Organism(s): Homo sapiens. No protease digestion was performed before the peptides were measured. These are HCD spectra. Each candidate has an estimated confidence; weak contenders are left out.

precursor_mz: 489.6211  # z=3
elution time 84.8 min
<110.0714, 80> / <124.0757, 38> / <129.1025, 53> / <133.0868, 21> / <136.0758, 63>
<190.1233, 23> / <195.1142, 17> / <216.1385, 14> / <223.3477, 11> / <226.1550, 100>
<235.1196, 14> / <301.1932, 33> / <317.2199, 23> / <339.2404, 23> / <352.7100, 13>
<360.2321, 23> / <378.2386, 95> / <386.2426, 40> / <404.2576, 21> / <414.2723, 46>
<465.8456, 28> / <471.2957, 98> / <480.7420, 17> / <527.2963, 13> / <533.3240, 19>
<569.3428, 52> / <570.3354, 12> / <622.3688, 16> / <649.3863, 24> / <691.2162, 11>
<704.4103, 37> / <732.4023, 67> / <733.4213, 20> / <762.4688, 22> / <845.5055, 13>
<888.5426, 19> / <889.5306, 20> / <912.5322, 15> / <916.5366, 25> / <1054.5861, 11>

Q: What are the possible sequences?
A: {"LDRLAYIAHPKLG": "99%"}

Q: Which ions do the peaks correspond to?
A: 110.0714 imm. H | 136.0758 imm. Y | 317.2199 y_3 | 339.2404 internal PKL | 414.2723 y_4 | 527.2963 b_9^2 | 569.3428 b_5 | 622.3688 y_6 | 704.4103 a_6 | 732.4023 b_6 | 916.5366 b_8

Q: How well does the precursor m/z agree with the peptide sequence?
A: The m/z calculates to 489.6208, so the error is +0.6 ppm.